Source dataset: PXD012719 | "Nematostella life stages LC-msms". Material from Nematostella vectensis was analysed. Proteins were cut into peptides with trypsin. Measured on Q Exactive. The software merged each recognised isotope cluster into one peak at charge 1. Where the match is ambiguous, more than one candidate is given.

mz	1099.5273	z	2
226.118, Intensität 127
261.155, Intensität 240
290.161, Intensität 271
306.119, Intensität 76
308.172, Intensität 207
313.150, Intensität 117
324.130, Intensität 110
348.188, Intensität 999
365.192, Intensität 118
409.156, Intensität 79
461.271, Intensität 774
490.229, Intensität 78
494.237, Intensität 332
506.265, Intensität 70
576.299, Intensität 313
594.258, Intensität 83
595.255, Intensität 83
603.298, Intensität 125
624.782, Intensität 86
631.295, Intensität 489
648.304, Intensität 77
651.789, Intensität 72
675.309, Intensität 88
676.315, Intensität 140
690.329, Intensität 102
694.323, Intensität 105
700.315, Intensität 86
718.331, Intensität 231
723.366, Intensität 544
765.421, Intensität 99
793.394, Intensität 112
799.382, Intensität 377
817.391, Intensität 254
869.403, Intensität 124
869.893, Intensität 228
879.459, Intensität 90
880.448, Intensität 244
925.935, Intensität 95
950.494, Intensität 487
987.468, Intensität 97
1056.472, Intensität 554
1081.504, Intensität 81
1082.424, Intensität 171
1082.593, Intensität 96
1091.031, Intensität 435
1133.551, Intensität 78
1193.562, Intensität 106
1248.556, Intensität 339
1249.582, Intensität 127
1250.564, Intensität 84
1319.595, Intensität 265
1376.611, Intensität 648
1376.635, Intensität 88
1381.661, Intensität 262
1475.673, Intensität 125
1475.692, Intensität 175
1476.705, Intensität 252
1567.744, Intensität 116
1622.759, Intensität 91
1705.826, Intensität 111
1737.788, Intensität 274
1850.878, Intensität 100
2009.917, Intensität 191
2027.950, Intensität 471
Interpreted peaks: 261.155 (y2), 348.188 (y3), 461.271 (y4), 576.299 (y5), 723.366 (y6), 879.459 (y8), 950.494 (y9), 1193.562 (y12), 1381.661 (y14), 1567.744 (y16), 2027.950 (y20), 308.172 (b3), 365.192 (b4), 494.237 (b5), 631.295 (b6), 718.331 (b7), 817.391 (b8), 1133.551 (b12), 1248.556 (b13), 624.782 (b13^2), 1319.595 (b14), 1376.611 (b15), 1475.692 (b16), 1622.759 (b17), 1737.788 (b18), 869.403 (b18^2), 1850.878 (b19), 925.935 (b19^2), 2009.917 (y20-H2O), 290.161 (b3-H2O), 700.315 (b7-H2O), 799.382 (b8-H2O), 987.468 (b10-H2O), 603.298 (a6), 690.329 (a7), 1091.031 (precursor-NH3^2), 306.119 (int(HGE-H2O)), 324.130 (int(HGE)), 1476.705 (b16 iso1)
Putative peptide: GIHGEHSVSTGADAGVFDISNK
Confidence in the match: confident, 99%
Error: +0.0 ppm
Matched intensity: 76%
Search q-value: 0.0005
Precursor neutral mass: 2197.040 Da
Order not fixed by the main ion series: G1-I2, S9-T10, G11-A12, N21-K22